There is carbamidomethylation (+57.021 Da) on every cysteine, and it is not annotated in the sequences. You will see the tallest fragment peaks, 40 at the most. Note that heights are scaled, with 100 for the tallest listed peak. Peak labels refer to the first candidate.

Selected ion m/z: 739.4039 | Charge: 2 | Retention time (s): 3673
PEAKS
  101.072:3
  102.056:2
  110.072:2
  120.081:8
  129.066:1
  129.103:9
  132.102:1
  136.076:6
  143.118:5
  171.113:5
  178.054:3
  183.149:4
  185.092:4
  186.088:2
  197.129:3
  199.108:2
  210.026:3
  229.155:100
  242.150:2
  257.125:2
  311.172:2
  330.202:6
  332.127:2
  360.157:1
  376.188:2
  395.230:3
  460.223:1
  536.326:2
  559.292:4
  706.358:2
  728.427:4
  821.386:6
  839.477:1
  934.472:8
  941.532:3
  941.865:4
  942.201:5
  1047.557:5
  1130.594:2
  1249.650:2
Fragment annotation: {"imm E": 102.06, "imm F": 120.08, "y1": 132.10, "TP-CO internal": 171.11, "TP internal": 199.11, "y2": 229.16, "y3": 330.20, "AME internal": 332.13, "MEV internal": 360.16, "EVF internal": 376.19, "b4": 460.22, "b5": 559.29, "b6": 706.36, "b7": 821.39, "b8": 934.47, "b9": 1047.56, "b10-H2O": 1130.59, "b11": 1249.65}
Sequence: KAMEVFDLLTTPI
Chance of being right: 99%
Elemental formula: C68H112N14O20S; Error: +2.3 ppm; Share of listed intensity explained: 68%; Backbone bonds with an ion: 9 of 12; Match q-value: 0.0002; Organism: Macrostomum lignano; Precursor neutral mass: 1476.793 Da

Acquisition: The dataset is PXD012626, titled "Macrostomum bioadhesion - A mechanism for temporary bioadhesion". This one is from Macrostomum lignano. The enzyme used for digestion was Lys-N. MS2 spectra: HCD, acquired on Q Exactive.